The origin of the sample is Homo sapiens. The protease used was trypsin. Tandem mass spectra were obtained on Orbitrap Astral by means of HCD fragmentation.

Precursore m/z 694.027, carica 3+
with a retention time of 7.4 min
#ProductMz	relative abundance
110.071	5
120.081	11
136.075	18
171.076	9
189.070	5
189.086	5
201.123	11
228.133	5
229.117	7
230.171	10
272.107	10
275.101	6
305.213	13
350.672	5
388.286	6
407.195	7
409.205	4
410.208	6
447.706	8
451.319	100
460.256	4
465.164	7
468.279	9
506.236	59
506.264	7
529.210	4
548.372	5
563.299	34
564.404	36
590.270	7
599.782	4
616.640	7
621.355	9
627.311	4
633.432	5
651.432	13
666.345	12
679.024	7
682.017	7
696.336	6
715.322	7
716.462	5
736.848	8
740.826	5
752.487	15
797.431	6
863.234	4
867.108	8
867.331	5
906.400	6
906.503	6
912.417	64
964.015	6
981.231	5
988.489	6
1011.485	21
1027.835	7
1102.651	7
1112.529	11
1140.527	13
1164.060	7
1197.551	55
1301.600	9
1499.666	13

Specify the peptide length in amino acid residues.
Number of residues: 16.

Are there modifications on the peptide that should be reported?
The answer is yes: acetylation on the N-terminus and a TMTpro tag on K16.

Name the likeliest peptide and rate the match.
1. (ac)-SYGRPPPDVEGMTSLK(tmtpro) - very high, 99%

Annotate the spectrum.
136.075,immonium Y
171.076,internal-TS-H2O
189.070,internal-GM
189.086,internal-TS
201.123,internal-SL
229.117,internal-VE
275.101,b2-H2O
305.213,tag ion
350.672,b6 2+
409.205,internal-PPDV
447.706,b8-H2O 2+
451.319,y1
506.236,b4
564.404,y2
590.270,b11-H2O 2+
633.432,y3-H2O
651.432,y3
715.322,b13 2+
752.487,y4
912.417,b8
1011.485,b9
1112.529,a10
1140.527,b10
1197.551,b11

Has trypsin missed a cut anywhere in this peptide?
Zero missed sites.

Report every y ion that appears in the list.
y1, y2, y3 and y4.